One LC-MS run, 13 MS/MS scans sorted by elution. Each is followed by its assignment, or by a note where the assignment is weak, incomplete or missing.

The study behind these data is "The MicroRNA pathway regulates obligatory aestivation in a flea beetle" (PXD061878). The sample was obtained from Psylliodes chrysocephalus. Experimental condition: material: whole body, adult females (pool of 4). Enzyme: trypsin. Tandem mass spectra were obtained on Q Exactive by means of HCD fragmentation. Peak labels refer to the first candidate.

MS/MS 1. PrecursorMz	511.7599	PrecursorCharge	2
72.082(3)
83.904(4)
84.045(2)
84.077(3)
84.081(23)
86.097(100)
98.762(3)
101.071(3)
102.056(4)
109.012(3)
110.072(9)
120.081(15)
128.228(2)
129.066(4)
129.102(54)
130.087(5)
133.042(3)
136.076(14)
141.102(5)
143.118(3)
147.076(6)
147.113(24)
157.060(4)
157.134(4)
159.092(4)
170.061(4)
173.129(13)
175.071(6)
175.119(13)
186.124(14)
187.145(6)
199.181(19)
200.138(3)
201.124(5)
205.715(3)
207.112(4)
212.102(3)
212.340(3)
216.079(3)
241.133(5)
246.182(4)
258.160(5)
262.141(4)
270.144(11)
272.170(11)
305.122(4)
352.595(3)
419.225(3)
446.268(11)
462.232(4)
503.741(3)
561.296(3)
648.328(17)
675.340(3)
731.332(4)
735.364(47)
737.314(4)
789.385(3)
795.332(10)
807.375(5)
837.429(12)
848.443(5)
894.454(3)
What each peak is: 86.097: Imm-L/I | 735.364: y(7) | 648.328: y(6) | 175.119: y(1) | 270.144: b(3)-H2O | 446.268: y(4) | 147.076: a(2) | 175.071: b(2) | 848.443: y(8) | 157.060: b(2)-H2O | 561.296: y(5)
Rank 1: SSISSDGTLR - 95%
Formula: C40H71N13O18
Mass error: +1.2 ppm
Protein: Tensin (PSYICH_LOCUS6103, A0A9P0CUZ5)

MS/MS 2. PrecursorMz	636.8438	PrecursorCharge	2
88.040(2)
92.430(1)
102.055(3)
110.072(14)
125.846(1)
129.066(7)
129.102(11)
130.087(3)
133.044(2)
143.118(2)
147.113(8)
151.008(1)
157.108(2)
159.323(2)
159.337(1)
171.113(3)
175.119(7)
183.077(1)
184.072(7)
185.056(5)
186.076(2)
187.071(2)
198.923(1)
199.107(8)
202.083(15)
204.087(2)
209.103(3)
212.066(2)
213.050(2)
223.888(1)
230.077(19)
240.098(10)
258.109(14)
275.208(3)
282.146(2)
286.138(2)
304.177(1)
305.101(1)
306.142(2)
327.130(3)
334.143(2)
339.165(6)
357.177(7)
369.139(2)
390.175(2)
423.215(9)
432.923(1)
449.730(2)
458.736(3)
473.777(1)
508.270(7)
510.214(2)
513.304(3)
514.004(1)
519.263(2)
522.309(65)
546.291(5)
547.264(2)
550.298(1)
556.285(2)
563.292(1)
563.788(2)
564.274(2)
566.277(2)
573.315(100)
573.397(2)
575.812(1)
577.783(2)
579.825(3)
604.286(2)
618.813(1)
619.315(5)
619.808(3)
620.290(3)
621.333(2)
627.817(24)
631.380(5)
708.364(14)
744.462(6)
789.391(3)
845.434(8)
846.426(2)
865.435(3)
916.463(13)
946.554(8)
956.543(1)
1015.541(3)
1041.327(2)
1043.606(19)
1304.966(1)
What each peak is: 522.309: y(9)^2+ | 230.077: b(2) | 1043.606: y(9) | 202.083: a(2) | 129.102: y(1)-H2O | 147.113: y(1) | 946.554: y(8) | 744.462: y(6) | 631.380: y(5) | 102.055: Imm-E | 275.208: y(2) | 130.087: y(1)-NH3 | 579.825: y(10)^2+ | 327.130: b(3) | 513.304: y(9)-H2O^2+ | 563.788: b(10)^2+ | 212.066: b(2)-H2O | 213.050: b(2)-NH3 | 88.040: Imm-D | 473.777: y(8)^2+
Rank 1: NDPTTINELKK - 95%
Formula: C54H93N15O20
Mass error: +0.7 ppm
Protein: Ras-like GTP-binding protein Rho1 (PSYICH_LOCUS2290, A0A9P0CNA3)
Apparently also in the isolation window: EQVAHSAFVER, charge 2, m/z 636.82; its peaks: 175.119: y(1) | 258.109: b(2) | 357.177: b(3) | 550.298: y(4) | 621.333: y(5) | 708.364: y(6) | 916.463: y(8)

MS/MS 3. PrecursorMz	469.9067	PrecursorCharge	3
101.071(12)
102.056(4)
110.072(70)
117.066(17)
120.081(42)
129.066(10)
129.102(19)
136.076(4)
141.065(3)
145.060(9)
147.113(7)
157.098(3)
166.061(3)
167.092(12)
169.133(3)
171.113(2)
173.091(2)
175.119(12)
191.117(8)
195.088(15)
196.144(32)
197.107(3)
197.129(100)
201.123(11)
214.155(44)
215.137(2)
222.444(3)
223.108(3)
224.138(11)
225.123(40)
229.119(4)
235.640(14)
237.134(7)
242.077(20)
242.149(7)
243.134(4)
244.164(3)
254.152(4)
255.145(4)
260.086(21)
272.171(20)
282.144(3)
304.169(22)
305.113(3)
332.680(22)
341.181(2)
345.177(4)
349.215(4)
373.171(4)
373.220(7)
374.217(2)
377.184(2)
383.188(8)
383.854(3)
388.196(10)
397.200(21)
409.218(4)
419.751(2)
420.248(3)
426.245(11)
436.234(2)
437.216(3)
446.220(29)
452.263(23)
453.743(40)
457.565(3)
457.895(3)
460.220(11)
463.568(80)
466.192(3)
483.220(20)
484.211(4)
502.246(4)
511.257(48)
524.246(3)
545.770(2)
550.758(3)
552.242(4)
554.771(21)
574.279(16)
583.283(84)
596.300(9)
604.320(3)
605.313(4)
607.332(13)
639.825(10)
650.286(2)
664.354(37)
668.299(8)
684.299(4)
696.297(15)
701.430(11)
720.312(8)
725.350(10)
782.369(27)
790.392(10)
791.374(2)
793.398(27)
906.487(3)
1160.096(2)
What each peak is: -
Rank 1: not identified

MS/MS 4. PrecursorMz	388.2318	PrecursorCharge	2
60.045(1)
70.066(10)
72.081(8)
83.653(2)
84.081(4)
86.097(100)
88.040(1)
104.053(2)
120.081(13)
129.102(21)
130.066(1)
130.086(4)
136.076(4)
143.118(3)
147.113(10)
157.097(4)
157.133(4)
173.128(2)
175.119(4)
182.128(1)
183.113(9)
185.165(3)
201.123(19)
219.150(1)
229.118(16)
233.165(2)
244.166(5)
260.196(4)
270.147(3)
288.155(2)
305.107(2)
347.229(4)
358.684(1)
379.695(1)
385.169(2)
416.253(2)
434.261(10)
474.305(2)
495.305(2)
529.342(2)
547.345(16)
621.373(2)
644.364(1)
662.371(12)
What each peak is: 86.097: Imm-L/I | 129.102: y(1)-H2O | 201.123: a(2) | 229.118: b(2) | 547.345: y(5) | 662.371: y(6) | 147.113: y(1) | 434.261: y(4) | 260.196: y(2) | 84.081: Imm-K-NH3 | 347.229: y(3) | 130.086: y(1)-NH3 | 270.147: LSS-H2O internal | 288.155: LSS internal | 416.253: y(4)-H2O | 644.364: y(6)-H2O | 88.040: Imm-D | 60.045: Imm-S
Rank 1: LDLSSLK - 90%
Formula: C34H62N8O12
Mass error: +0.4 ppm

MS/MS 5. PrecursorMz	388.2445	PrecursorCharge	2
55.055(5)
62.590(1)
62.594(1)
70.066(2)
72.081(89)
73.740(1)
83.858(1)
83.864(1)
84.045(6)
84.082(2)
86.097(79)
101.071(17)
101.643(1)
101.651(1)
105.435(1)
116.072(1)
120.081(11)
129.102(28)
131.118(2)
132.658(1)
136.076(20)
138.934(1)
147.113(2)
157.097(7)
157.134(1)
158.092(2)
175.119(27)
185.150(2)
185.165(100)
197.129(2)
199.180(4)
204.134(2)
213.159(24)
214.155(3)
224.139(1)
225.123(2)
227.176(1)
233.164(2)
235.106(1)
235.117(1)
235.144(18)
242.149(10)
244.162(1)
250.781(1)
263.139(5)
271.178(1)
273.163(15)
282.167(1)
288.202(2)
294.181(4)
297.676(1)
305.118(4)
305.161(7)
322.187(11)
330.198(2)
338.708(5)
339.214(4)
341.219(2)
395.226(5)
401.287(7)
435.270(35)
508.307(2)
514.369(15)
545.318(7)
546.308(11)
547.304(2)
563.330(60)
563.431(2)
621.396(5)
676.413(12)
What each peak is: 185.165: a(2) | 72.081: Imm-V | 86.097: Imm-L/I | 563.330: y(5) | 175.119: y(1) | 213.159: b(2) | 676.413: y(6) | 120.081: Imm-F | 322.187: y(2) | 242.149: ALG internal | 305.161: y(2)-NH3 | 338.708: y(6)^2+ | 158.092: y(1)-NH3 | 330.198: y(6)-NH3^2+ | 282.167: y(5)^2+
Rank 1: VLALGFR - 20% / VLAGLFR - 5%
The peaks leave doubt about the order of one residue pair.

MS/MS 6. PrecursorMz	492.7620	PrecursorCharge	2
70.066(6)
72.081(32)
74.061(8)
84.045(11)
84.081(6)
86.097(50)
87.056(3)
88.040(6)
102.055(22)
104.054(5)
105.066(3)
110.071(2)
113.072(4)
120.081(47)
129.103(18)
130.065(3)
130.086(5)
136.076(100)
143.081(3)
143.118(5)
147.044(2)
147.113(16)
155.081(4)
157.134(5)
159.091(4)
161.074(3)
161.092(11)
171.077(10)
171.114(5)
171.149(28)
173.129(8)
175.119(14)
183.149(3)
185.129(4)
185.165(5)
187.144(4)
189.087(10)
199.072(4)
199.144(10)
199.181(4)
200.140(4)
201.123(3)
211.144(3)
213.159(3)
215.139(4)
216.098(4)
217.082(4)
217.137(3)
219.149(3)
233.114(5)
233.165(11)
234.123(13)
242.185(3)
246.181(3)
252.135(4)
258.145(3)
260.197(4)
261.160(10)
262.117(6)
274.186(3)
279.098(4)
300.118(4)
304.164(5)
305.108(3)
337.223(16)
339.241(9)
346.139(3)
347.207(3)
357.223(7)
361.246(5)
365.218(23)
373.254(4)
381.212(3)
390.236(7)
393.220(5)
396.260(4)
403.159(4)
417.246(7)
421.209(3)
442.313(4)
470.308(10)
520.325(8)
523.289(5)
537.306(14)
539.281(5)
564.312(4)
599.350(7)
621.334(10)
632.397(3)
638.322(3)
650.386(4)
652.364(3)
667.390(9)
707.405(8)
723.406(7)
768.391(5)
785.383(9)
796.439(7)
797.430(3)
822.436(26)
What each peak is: 120.081: Imm-F | 72.081: Imm-V | 102.055: Imm-E | 175.119: y(1) | 161.092: a(2) | 84.045: Imm-E-H2O | 189.087: b(2) | 171.077: b(2)-H2O | 667.390: y(5) | 520.325: y(4) | 74.061: a(1) | 796.439: y(6) | 300.118: b(3)-H2O | 373.254: y(3) | 274.186: y(2)
Rank 1: TSEFFVVR - 95%
Formula: C46H69N11O13
Mass error: +1.8 ppm
Protein: MIP18 family-like domain-containing protein (PSYICH_LOCUS11761, A0A9P0D0W6)

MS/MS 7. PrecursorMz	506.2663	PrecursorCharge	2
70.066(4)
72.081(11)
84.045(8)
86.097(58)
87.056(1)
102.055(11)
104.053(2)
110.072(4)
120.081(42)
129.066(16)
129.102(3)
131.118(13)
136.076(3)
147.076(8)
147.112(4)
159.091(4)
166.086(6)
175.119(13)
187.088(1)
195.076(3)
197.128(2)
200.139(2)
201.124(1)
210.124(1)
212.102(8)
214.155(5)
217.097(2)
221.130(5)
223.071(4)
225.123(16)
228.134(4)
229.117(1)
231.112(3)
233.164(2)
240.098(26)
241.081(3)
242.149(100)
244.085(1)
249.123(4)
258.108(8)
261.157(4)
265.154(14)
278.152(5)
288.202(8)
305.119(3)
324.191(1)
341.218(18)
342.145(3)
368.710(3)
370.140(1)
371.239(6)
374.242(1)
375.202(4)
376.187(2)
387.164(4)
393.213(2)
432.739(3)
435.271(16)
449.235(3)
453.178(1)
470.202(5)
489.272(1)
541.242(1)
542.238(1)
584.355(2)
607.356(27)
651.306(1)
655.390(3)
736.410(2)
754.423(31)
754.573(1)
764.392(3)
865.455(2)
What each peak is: 86.097: Imm-L/I | 120.081: Imm-F | 754.423: y(6) | 607.356: y(5) | 240.098: b(2)-H2O | 435.271: y(3) | 175.119: y(1) | 102.055: a(1) | 258.108: b(2) | 84.045: Imm-E-H2O | 288.202: y(2) | 221.130: FT-CO internal | 261.157: FI internal | 387.164: b(3)-H2O | 249.123: FT internal | 432.739: y(7)-H2O^2+ | 231.112: FT-H2O internal | 241.081: b(2)-NH3 | 368.710: y(6)-H2O^2+ | 233.164: FI-CO internal | 865.455: y(7)-NH3 | 736.410: y(6)-H2O
Rank 1: EQFTAFIR - 80%
Apparently also in the isolation window: VADHIDLVANVPVR, charge 3, m/z 506.62; its peaks: 371.239: y(3) | 584.355: y(5) | 651.306: b(6) | 655.390: y(6) | 764.392: b(7)

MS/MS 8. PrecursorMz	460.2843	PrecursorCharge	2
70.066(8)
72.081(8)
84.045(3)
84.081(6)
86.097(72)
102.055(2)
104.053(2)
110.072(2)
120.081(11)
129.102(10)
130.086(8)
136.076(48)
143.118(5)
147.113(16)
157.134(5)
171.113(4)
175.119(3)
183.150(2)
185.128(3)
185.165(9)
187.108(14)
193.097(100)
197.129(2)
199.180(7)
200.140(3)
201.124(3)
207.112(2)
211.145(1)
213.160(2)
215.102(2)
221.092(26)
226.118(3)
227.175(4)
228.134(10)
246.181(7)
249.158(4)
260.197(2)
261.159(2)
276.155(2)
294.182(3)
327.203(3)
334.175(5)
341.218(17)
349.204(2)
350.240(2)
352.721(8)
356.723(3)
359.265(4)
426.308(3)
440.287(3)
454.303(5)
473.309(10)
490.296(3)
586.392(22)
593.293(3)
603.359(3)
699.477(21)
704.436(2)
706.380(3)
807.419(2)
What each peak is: 193.097: a(2) | 86.097: Imm-L/I | 136.076: Imm-Y | 221.092: b(2) | 586.392: y(5) | 699.477: y(6) | 341.218: LLN internal | 147.113: y(1) | 473.309: y(4) | 228.134: LN internal | 129.102: y(1)-H2O | 185.165: LV-CO internal | 72.081: Imm-V | 130.086: y(1)-NH3 | 199.180: LL-CO internal | 246.181: y(2) | 84.081: Imm-K-NH3 | 454.303: LLNL internal | 334.175: b(3) | 227.175: LL internal | 359.265: y(3) | 440.287: LNLV internal | 200.140: LN-CO internal | 327.203: NLV internal | 213.160: LV internal | 350.240: y(6)^2+
Rank 1: GYLLNLVK - 95%
Formula: C44H74N10O11
Mass error: +0.2 ppm
Protein: GCS light chain (PSYICH_LOCUS11870, A0A9P0D6B0)

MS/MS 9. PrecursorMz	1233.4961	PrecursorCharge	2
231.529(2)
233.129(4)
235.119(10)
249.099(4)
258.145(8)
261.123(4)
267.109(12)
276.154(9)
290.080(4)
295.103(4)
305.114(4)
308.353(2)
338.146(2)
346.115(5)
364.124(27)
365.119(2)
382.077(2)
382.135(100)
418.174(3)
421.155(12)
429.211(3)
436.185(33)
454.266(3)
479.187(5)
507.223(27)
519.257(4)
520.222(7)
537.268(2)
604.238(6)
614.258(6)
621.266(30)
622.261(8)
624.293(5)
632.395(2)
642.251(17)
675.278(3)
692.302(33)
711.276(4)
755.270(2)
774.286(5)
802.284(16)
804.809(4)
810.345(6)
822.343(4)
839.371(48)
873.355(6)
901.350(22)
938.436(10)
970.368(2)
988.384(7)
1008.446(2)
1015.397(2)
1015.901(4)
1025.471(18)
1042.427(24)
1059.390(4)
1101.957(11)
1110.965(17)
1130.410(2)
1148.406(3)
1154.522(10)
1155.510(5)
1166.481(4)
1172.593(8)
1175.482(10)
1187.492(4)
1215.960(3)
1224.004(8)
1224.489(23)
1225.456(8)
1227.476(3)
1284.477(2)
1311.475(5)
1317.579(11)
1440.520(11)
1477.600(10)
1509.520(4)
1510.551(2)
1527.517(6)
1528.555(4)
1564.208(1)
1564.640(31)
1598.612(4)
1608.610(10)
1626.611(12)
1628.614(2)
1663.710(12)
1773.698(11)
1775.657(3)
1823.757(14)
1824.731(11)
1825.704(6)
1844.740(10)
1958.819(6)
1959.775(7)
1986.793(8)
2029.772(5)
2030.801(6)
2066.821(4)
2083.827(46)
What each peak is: -
Rank 1: no confident match

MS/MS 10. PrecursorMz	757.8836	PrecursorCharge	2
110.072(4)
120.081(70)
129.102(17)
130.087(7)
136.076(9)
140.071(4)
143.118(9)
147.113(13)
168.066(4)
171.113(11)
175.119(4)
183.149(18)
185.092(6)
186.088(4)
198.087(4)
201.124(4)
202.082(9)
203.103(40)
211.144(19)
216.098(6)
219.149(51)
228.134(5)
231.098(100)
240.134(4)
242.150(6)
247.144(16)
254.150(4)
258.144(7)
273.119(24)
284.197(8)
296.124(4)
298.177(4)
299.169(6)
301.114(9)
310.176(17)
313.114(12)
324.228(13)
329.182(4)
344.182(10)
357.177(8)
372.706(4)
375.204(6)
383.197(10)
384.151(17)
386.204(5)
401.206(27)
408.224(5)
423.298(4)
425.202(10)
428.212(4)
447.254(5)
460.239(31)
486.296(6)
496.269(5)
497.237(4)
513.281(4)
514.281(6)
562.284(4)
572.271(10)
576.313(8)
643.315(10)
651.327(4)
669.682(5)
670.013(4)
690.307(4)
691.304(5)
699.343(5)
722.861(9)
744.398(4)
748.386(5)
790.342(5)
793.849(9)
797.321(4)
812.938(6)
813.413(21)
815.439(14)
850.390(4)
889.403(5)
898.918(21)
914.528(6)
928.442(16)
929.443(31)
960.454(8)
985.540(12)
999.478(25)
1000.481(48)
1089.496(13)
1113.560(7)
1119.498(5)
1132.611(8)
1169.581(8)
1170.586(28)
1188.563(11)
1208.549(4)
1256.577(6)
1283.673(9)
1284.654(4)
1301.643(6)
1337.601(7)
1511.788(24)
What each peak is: -
Rank 1: no peptide assigned

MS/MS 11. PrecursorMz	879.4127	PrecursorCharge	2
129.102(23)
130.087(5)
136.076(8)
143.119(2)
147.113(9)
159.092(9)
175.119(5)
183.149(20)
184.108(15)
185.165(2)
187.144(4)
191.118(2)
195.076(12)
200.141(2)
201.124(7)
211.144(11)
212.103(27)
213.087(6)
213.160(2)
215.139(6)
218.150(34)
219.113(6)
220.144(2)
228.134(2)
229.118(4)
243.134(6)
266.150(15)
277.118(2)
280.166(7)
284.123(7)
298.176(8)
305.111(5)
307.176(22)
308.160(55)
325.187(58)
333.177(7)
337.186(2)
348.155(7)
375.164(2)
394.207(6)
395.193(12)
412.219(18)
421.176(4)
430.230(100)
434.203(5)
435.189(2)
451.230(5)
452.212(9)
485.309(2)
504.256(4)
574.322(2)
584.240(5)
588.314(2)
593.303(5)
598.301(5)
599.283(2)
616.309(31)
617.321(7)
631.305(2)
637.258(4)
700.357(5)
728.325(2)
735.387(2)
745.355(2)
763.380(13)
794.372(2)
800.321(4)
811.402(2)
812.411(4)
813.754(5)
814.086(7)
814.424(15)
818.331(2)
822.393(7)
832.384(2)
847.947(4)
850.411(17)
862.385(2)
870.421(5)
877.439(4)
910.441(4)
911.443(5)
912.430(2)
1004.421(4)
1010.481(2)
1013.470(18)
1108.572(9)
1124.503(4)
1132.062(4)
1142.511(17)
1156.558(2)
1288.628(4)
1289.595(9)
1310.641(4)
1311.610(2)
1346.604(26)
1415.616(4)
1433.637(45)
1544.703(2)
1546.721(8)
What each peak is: -
Rank 1: unassigned

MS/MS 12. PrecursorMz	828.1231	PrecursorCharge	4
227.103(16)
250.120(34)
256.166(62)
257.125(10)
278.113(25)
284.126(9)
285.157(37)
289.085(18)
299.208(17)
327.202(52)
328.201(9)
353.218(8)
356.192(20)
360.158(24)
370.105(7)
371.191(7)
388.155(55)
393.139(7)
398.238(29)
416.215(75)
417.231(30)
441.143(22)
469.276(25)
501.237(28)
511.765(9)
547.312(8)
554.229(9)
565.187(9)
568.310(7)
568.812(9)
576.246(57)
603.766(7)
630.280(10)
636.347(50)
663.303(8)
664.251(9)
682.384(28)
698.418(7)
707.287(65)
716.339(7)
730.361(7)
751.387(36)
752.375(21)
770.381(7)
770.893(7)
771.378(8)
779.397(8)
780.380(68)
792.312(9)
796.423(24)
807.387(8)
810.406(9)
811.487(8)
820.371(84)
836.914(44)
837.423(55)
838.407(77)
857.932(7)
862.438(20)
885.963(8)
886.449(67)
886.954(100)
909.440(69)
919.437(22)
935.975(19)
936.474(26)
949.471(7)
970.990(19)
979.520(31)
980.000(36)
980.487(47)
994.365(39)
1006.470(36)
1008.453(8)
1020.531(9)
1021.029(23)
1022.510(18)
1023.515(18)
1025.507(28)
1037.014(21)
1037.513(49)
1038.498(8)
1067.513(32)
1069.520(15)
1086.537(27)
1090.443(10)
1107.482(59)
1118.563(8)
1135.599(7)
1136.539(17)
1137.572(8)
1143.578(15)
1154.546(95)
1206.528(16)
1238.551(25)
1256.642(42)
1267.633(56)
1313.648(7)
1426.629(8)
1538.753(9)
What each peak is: -
Rank 1: no peptide assigned

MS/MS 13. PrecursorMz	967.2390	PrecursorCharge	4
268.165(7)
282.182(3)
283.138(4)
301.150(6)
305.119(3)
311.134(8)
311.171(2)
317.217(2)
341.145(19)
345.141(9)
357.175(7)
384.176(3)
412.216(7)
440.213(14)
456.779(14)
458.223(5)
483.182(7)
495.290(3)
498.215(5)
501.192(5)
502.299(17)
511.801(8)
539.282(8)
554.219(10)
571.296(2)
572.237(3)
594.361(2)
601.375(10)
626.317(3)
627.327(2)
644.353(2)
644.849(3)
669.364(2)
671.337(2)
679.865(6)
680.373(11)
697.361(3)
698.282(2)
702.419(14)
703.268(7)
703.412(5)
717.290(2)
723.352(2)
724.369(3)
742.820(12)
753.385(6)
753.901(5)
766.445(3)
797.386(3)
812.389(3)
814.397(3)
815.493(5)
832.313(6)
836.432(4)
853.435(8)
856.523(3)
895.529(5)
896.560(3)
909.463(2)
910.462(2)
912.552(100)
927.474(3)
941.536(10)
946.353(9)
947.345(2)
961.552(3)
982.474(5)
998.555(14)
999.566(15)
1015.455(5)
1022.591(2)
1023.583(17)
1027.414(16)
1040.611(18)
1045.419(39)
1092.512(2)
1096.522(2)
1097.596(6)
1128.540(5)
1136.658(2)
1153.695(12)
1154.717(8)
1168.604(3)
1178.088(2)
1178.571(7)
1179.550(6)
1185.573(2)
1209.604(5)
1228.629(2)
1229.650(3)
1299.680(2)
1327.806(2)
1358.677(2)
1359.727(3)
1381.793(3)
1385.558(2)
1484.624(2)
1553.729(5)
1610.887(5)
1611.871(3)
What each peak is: -
Rank 1: not identified